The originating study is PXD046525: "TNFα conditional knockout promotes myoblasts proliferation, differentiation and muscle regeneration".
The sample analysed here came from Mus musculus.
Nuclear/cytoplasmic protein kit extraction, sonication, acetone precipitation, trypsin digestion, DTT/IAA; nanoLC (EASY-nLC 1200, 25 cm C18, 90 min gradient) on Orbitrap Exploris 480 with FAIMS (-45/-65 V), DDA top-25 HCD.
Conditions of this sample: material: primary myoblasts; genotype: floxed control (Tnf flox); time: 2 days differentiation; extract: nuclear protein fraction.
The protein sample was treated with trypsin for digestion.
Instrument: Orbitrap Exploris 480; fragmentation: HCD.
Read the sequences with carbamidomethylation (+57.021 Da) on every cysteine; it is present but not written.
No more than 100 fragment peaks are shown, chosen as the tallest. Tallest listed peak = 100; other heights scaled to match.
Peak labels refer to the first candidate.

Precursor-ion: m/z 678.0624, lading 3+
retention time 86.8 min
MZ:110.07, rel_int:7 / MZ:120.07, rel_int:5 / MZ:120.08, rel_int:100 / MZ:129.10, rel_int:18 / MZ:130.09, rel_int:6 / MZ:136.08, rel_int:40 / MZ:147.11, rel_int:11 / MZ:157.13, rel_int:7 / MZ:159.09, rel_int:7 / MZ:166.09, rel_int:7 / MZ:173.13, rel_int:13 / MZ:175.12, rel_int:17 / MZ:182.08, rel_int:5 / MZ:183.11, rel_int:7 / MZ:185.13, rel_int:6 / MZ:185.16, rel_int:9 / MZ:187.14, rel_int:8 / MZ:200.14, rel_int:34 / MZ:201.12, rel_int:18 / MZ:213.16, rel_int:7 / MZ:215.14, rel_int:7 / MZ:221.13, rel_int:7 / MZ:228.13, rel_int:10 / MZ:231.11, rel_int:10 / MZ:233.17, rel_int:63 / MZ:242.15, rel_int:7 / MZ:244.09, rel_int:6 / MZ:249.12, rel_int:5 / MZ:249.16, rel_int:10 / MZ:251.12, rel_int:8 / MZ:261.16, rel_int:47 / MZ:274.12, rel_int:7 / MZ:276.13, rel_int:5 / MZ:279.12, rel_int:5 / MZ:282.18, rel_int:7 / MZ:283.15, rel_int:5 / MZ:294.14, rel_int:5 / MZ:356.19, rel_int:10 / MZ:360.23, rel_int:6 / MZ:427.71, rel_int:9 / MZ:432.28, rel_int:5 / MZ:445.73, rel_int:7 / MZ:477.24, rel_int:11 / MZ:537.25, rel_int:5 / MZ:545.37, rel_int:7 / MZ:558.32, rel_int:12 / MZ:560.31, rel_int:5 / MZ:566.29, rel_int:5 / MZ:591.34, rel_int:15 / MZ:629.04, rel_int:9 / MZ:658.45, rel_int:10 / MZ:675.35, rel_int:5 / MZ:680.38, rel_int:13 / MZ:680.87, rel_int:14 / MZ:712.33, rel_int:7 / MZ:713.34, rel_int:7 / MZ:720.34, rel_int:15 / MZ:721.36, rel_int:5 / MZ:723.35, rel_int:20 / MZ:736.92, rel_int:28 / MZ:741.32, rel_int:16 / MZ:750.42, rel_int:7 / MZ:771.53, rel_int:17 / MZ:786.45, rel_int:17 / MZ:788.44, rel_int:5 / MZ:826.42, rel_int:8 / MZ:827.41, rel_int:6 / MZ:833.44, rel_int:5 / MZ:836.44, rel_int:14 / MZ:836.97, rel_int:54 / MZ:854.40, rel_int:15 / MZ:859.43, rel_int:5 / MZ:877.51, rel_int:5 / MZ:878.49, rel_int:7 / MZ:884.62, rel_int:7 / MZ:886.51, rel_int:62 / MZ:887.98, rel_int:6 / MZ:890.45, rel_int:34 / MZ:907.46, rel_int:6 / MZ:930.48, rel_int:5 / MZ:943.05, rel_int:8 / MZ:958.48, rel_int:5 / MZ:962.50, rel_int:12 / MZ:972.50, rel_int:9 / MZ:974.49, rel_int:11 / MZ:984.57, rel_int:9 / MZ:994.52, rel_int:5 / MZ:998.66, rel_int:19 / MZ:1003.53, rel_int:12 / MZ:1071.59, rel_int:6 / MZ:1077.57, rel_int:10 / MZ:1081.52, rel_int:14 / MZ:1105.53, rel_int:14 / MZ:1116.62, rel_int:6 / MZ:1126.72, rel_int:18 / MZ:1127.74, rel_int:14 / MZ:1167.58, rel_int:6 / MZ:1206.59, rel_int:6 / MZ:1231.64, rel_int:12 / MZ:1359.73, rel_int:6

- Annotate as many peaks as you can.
  y1 (175.12), y4 (560.31), y5 (720.34), y6 (833.44), y7 (890.45), y7²⁺ (445.73), y8 (1003.53), y9 (1116.62), y10 (1231.64), y11 (1359.73), y11²⁺ (680.38), y13²⁺ (786.45), y14²⁺ (836.97), y14³⁺ (558.32), y15²⁺ (886.51), y15³⁺ (591.34), y16²⁺ (943.05), y16³⁺ (629.04), b2 (261.16), b3 (360.23), b13²⁺ (736.92), y15-H2O²⁺ (877.51), a2 (233.17), int(VT-CO) (173.13), int(VT-H2O) (183.11), int(LV-CO) (185.16), int(VT) (201.12), int(LV) (213.16), int(LC) (274.12), Imm-F (120.08)

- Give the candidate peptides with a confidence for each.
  {"FLVTVIKDLLGLCEQKR": "99%"}
Further peaks fit a co-eluting peptide: NLQNLLILTAIK (2+, m/z 677.43): y1 (147.11), b2 (228.13), b3 (356.19), y4 (432.28), y5 (545.37), y6 (658.45), y7 (771.53), y8 (884.62), y9 (998.66), y10 (1126.72)